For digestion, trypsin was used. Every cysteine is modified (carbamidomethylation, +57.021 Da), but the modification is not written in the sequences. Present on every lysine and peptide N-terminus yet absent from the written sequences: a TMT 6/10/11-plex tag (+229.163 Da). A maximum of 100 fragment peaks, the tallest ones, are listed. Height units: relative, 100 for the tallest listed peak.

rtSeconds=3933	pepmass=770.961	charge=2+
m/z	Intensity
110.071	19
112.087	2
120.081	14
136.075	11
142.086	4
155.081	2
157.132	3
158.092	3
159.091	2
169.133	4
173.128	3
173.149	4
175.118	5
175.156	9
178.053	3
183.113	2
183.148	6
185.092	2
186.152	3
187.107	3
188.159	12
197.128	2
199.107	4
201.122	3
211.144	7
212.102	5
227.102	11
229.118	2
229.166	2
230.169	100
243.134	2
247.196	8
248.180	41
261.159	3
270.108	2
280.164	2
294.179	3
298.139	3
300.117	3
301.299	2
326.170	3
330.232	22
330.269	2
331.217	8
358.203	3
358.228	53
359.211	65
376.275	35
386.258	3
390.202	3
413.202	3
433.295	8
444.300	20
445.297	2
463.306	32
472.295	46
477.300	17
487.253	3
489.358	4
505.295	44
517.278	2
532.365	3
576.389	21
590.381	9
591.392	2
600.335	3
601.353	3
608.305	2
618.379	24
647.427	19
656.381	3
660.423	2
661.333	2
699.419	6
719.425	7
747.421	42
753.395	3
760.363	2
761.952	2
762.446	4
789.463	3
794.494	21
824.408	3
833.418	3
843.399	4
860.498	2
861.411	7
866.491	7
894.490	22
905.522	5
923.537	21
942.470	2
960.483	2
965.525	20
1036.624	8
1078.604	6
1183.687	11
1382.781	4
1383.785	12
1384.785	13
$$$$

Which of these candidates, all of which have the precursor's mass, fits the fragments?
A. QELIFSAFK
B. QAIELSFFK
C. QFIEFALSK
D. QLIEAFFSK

Candidate C.

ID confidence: 0.99
Assigned peaks: y1 = 376.275 | y2 = 463.306 | y3 = 576.389 | y4 = 647.427 | y5 = 794.494 | y6 = 923.537 | y7 = 1036.624 | y8 = 1183.687 | b1 = 358.228 | b2 = 505.295 | b3 = 618.379 | b4 = 747.421 | b5 = 894.490 | b6 = 965.525 | b7 = 1078.604 | y2-H2O = 445.297 | y6-H2O = 905.522 | b3-NH3 = 601.353 | a1 = 330.232 | a2 = 477.300 | a3 = 590.381 | a4 = 719.425 | a5 = 866.491 | precursor-H2O^2 = 761.952 | precursor-NH3^2 = 762.446 | int LS-CO = 173.128 | int LS-H2O = 183.113 | int LS = 201.122 | int IE = 243.134 | int FI = 261.159 | int FIE = 390.202 | imm. F = 120.081 | cleaved tag = 230.169